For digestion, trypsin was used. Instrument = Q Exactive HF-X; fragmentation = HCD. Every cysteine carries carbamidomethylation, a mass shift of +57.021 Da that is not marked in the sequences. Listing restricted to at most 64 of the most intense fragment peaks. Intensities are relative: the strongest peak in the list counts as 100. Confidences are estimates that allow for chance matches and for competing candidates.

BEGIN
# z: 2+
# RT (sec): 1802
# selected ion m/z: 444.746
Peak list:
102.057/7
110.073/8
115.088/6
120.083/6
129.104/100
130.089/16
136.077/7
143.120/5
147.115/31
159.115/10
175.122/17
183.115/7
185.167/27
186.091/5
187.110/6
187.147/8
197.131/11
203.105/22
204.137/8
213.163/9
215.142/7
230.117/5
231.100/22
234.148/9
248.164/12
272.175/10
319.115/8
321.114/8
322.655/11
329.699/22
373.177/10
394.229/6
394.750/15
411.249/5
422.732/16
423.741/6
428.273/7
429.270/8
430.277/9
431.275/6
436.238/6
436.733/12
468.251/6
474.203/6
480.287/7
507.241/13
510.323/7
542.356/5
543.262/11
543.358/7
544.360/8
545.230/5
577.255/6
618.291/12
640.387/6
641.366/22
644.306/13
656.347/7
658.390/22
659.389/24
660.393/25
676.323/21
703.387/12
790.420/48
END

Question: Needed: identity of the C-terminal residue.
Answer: Residue: lysine (K).

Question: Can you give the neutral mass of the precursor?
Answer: 887.477 Da, from (m/z − 1.00728) × 2.

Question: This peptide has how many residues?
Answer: A total of 8 residues.

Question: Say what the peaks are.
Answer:
- 102.057: immonium E
- 129.104: y1-H2O
- 130.089: y1-NH3
- 147.115: y1
- 185.167: a2
- 187.110: y2-NH3
- 204.137: y2
- 213.163: b2
- 577.255: y5
- 676.323: y6

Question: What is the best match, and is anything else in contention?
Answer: LVVDEEGK (near certain)

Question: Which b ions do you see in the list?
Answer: b2.